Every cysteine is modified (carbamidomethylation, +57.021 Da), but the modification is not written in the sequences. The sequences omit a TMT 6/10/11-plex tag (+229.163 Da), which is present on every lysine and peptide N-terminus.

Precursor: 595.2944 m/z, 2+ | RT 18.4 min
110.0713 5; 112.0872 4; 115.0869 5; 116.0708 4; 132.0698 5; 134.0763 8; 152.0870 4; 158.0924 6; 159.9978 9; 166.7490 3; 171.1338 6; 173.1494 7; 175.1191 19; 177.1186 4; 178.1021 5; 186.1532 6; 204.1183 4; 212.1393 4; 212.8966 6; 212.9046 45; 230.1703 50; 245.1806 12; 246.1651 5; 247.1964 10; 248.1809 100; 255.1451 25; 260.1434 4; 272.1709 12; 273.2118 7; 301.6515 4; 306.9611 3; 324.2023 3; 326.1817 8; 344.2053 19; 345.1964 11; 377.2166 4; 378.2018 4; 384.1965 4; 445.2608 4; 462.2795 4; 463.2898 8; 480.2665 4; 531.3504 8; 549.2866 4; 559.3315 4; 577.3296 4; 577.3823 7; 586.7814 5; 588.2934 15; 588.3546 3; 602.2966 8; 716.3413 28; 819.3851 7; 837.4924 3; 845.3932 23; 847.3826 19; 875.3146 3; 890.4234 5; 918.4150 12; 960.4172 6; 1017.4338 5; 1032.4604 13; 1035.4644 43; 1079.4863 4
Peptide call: DQEGGMAPR
Certainty: 99%
PTMs: only the fixed ones | Bonds covered: 6 of 8
Labelled peaks:
mz,ion
230.17,whole tag
716.34,b5+
255.15,y2-NH3+
845.39,y8+
847.38,b6+
175.12,y1+
588.29,y6+
918.42,b7+
272.17,y2+
345.20,b1+
326.18,y3-NH3+
602.30,b3+
819.39,a6+
158.09,y1-NH3+
890.42,a7+
586.78,prec-NH3++
112.09,Imm-R-NH3
445.26,a2+

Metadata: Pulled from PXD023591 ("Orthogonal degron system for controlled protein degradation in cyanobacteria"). Organism of origin: Synechococcus elongatus PCC 7942 = FACHB-805. Sample details: strain: PCC 7942; method: TMT labelling, nanoLC-MS/MS Q Exactive HF-X, HCD DDA; mixed conditions: uninduced, 2 h induced, 4 h induced degron system (3 replicates each). Protein cleavage by trypsin.